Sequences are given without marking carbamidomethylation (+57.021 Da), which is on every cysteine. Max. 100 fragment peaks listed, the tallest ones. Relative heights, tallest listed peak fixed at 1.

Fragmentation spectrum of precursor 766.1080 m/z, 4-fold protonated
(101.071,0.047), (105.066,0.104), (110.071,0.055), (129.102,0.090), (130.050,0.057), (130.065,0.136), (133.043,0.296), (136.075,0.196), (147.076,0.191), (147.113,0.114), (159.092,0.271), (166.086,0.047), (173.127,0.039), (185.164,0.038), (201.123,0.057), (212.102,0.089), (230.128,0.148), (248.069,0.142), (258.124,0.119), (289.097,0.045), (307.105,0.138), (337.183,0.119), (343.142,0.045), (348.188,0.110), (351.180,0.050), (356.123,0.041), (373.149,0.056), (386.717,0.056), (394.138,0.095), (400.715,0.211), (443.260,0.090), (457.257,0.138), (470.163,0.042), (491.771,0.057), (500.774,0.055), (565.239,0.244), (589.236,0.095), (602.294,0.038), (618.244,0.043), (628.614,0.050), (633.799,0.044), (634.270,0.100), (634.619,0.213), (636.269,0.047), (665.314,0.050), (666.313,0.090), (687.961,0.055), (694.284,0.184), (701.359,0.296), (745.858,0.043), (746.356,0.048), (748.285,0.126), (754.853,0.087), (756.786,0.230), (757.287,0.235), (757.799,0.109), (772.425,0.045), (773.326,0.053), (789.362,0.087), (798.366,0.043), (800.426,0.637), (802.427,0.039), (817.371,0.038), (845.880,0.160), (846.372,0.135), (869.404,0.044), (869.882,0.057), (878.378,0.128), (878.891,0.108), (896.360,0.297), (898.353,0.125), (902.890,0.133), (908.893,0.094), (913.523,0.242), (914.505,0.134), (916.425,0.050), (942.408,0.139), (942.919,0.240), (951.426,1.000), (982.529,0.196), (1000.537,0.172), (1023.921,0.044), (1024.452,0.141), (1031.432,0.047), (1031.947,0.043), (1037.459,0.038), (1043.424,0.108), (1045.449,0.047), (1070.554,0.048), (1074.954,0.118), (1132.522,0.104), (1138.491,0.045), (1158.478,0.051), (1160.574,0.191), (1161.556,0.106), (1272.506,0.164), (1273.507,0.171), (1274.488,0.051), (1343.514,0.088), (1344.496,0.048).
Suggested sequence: TSQREVVLSCPNGGSLTHTYTHIESCQ (prob. 0.99)
Mods: only the fixed ones; Elemental formula: C126H201N39O46S2; Protein: Mucin-2 (MUC2, Q02817); Residues: 5237-5263; Species: Homo sapiens; Residues whose order the peaks leave open: T1-E5, G14-H18, T19-T21, I23-E24
Peak labels:
- imm. Q, 101.071
- imm. H, 110.071
- y(1)-NH3, 130.050
- imm. C(cam), 133.043
- imm. Y, 136.075
- y(1), 147.076
- int. LS-CO, 173.127
- int. LS, 201.123
- int. PN, 212.102
- int. SC, 248.069
- y(2)-H2O, 289.097
- y(2), 307.105
- b(6)(2+), 351.180
- y(3), 394.138
- b(7)(2+), 400.715
- b(8)(2+), 457.257
- b(9)-H2O(2+), 491.771
- b(9)(2+), 500.774
- b(5), 602.294
- y(5)-H2O, 618.244
- y(17)(3+), 634.619
- y(5), 636.269
- y(18)(3+), 687.961
- b(6), 701.359
- a(7), 772.425
- y(6), 773.326
- b(7), 800.426
- y(14)(2+), 817.371
- y(15)(2+), 845.880
- y(16)(2+), 902.890
- b(8), 913.523
- y(17)-H2O(2+), 942.408
- y(17)-NH3(2+), 942.919
- y(17)(2+), 951.426
- b(9)-H2O, 982.529
- b(9), 1000.537
- y(18)(2+), 1031.432
- y(19)(2+), 1074.954
- y(9), 1138.491
- b(10), 1160.574

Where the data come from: Sample source (organism): Homo sapiens. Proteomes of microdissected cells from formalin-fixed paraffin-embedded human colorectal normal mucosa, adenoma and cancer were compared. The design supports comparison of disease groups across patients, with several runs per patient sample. Experimental condition: material: colorectal tissue, microdissected cells (FFPE); clinical group: adenoma. Fragmentation was carried out by HCD.